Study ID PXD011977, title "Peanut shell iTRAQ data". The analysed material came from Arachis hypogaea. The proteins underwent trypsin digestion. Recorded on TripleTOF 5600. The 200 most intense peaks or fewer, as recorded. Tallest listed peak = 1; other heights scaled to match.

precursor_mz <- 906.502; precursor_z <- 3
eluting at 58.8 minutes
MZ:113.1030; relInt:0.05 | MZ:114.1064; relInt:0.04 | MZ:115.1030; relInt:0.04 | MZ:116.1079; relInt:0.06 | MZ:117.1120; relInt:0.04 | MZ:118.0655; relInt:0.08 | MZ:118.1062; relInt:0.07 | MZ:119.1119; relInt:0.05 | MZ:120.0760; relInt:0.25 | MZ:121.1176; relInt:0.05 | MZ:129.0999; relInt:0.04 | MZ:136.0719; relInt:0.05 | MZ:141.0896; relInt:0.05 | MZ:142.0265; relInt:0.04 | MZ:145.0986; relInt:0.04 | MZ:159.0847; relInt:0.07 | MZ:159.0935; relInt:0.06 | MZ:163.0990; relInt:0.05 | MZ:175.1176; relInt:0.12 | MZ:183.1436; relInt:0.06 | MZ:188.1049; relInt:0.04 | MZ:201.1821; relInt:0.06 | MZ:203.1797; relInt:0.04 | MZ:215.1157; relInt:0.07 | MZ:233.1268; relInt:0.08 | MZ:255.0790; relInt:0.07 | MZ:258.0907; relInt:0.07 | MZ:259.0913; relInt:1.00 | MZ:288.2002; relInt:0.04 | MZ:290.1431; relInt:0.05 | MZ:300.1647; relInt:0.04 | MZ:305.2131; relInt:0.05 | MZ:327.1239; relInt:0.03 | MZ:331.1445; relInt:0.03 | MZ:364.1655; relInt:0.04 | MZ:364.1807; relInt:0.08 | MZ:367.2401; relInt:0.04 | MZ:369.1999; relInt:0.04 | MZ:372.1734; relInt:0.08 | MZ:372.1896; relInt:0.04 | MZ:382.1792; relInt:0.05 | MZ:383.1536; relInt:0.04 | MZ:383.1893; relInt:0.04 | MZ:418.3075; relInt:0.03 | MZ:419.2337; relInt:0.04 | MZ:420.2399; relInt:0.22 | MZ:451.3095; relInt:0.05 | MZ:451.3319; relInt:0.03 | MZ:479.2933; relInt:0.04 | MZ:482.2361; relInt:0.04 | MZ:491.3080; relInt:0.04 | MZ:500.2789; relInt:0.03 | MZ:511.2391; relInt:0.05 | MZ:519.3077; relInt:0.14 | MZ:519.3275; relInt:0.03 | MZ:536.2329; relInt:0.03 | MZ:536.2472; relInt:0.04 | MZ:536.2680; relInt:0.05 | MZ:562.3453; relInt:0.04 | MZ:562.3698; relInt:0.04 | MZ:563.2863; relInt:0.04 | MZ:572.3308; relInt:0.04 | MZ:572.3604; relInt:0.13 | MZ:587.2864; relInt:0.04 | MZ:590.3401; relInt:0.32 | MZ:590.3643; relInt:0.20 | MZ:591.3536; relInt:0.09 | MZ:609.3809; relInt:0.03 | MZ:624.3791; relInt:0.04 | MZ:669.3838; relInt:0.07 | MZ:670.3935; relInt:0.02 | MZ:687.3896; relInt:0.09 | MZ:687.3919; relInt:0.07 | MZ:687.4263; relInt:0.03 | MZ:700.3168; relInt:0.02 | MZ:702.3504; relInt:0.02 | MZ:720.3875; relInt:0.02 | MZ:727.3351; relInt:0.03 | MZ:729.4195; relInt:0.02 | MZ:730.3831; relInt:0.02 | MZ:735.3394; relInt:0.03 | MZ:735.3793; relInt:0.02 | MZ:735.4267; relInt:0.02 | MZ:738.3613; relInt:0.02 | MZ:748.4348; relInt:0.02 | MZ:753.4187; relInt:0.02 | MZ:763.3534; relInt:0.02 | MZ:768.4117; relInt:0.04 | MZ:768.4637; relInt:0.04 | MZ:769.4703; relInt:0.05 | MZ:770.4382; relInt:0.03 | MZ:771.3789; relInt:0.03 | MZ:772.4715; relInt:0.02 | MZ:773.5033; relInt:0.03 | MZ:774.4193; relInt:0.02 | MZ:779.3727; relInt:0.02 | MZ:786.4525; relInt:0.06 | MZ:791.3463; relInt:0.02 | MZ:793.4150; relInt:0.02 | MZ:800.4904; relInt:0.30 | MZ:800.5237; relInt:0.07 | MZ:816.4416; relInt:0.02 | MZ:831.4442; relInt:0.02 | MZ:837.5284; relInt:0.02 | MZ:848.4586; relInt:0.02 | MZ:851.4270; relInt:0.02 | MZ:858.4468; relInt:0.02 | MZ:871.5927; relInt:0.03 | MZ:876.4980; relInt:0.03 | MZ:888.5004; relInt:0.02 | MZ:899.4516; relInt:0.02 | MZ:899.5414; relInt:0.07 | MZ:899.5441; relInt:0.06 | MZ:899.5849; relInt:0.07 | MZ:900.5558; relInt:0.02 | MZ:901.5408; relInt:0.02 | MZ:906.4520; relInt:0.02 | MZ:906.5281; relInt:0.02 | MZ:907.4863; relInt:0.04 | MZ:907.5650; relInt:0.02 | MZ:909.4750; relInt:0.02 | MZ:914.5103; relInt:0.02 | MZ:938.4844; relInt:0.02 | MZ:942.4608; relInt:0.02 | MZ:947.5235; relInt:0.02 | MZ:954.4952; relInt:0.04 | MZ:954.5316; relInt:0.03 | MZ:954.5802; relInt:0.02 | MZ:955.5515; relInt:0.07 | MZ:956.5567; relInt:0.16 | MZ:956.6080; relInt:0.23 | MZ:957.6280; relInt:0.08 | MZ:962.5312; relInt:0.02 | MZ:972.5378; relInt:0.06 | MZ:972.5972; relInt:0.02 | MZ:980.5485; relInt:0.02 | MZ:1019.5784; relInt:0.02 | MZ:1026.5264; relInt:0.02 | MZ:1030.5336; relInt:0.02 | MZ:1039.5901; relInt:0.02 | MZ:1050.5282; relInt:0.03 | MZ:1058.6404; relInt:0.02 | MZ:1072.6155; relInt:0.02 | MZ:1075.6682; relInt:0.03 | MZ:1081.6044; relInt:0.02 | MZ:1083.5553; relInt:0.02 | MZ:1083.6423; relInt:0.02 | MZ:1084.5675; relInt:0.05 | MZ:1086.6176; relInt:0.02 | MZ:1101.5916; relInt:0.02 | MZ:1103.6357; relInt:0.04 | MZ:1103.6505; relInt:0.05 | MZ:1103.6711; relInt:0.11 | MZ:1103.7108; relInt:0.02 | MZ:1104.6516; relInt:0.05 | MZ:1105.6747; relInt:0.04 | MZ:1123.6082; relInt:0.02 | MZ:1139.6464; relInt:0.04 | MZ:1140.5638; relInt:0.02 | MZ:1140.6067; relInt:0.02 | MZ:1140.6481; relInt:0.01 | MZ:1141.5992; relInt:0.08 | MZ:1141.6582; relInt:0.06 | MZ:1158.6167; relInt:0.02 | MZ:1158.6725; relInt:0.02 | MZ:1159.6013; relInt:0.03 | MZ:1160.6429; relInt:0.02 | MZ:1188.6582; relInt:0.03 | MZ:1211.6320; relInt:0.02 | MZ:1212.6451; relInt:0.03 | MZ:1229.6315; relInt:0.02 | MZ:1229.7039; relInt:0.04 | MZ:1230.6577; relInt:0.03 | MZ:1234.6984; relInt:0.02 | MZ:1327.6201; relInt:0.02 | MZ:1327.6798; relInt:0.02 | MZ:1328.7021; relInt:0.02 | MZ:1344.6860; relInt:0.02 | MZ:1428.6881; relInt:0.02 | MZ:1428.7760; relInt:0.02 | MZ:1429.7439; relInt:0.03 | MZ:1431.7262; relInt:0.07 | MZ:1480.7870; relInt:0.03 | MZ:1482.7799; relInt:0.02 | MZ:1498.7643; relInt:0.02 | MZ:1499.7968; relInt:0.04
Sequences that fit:
* [iTRAQ8plex]-DVAPLVGFLASDAGEWVNGQVIR, high, 99%
Modifications: an iTRAQ 8-plex tag on the N-terminus
Molecular formula: C116[13C]7H193N32[15N]O36
Matched intensity: 24%
Cleavages seen: 10 of 22
Measured neutral mass: 2716.484 Da
Stretches of unproven order: L9-V21
Fragment annotation: 175.1176: y(1) +R | 288.2002: y(2) +I | 420.2399: b(1) +[iTRAQ8plex]-D | 519.3077: b(2) +V | 590.3401: b(3) +A | 687.3919: b(4) +P | 800.4904: b(5) +L | 899.5441: b(6) +V | 956.5567: b(7) +G | 1103.6357: b(8) +F | 954.4952: y(8)-NH3 | 1083.5553: y(9)-NH3 | 1140.5638: y(10)-NH3 | 1140.6067: y(22)-H2O++ | 572.3308: b(3)-H2O | 669.3838: b(4)-H2O | 491.3080: a(2) | 562.3453: a(3) | 159.0935: imm(W) | 305.2131: tag ion | 113.1030: reporter | 114.1064: reporter | 115.1030: reporter | 116.1079: reporter | 117.1120: reporter | 118.1062: reporter | 119.1119: reporter | 121.1176: reporter | 670.3935: b(4)-H2O isotope